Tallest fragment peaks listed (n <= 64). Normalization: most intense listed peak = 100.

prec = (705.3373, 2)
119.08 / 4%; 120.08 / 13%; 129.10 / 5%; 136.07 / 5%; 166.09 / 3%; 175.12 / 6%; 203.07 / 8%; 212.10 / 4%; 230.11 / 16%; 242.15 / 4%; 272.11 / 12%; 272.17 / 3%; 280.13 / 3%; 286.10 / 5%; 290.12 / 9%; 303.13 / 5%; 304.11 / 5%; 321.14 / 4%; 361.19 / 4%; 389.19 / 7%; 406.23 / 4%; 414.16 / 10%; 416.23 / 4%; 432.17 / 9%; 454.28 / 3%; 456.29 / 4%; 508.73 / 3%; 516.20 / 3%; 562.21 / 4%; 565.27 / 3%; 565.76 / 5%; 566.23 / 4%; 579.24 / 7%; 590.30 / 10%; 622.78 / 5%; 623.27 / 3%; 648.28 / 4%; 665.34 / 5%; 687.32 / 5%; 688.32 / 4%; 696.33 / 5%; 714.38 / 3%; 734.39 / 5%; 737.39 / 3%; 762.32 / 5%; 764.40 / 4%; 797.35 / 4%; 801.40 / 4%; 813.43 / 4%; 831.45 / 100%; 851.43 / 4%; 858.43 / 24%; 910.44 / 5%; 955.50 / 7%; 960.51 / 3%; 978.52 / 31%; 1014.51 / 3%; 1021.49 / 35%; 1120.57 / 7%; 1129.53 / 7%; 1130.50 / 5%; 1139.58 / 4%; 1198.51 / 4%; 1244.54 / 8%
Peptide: ASMVYGSEEPLAR
Confidence in the match: 99%
Also possible: none close
Mods: none
Formula: C60H96N16O21S
Theoretical neutral mass: 1408.6657 Da
Mass error: -4.0 ppm
Matched intensity: 24%
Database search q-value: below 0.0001
Taxon: Homo sapiens
Cleavage: one end was not made by the enzyme
Marked peaks: 136.07: imm(Y), 175.12: y1, 272.11: b3-H2O, 290.12: b3, 361.19: a4, 389.19: b4, 456.29: y4, 696.33: prec-H2O²⁺, 714.38: y6, 801.40: y7, 858.43: y8, 1021.49: y9, 1120.57: y10

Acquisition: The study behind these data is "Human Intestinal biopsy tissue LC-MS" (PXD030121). The sample derives from Homo sapiens. Recorded for this sample: material: colon biopsy tissue; clinical group: severe ulcerative colitis; treatment: none (no infliximab history). Proteins were proteolysed with trypsin. Mass spectrometer: Orbitrap Exploris 480. Fragmentation method: HCD.